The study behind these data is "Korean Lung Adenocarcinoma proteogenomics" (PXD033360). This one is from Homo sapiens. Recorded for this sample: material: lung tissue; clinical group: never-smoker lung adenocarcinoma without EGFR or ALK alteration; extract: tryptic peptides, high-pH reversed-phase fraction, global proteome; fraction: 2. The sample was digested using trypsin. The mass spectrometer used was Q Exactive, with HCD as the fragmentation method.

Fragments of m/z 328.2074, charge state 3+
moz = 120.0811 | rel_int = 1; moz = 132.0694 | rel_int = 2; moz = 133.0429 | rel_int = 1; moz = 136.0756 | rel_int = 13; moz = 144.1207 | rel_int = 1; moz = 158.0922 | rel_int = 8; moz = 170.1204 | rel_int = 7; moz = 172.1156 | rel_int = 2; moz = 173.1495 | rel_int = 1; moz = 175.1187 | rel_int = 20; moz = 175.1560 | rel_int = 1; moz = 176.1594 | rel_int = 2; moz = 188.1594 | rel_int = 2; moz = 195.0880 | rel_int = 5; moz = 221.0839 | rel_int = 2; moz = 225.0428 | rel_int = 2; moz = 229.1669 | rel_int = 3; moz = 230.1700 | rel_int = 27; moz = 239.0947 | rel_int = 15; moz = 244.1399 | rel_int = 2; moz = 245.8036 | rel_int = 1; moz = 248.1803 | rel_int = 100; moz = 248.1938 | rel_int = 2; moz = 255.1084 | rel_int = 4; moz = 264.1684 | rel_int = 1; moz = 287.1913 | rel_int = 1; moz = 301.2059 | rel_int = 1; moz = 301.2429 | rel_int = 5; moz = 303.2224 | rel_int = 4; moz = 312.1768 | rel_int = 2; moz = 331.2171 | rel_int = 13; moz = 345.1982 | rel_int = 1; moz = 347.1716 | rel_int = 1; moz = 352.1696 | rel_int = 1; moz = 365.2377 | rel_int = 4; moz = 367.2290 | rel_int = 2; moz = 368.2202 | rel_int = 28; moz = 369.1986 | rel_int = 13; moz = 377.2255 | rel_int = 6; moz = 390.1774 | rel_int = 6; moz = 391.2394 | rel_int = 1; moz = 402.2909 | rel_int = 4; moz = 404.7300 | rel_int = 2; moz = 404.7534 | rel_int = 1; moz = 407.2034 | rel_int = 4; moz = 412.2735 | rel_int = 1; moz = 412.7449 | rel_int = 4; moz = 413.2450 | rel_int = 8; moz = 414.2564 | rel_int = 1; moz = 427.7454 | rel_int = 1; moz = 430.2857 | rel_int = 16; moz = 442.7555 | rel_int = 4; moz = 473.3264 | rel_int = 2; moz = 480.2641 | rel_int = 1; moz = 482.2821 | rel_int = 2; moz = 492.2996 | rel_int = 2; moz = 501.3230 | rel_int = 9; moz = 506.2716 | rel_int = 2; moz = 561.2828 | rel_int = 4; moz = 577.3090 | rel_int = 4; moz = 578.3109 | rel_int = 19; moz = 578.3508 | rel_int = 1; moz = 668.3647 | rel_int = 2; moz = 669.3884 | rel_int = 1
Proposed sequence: (+229.16)-TVALGHR
Confidence: probable
Runners-up: none
Molecular formula: C40[13C]4H76N13[15N]O11; Precursor error: +8.2 ppm; Matched intensity: 30%; Bonds covered: 6 of 6; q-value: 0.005; From protein: 26S proteasome non-ATPase regulatory subunit 6 (PSMD6, Q15008); Species: Homo sapiens; Residues the ladder does not order: none
Identified fragments:
mz,ion
230.17,intact tag
175.12,y1
430.29,b2
331.22,b1
369.20,y3
501.32,b3
158.09,y1-NH3
402.29,a2
303.22,a1
312.18,y2
482.28,y4
473.33,a3
412.27,b2-H2O
352.17,y3-NH3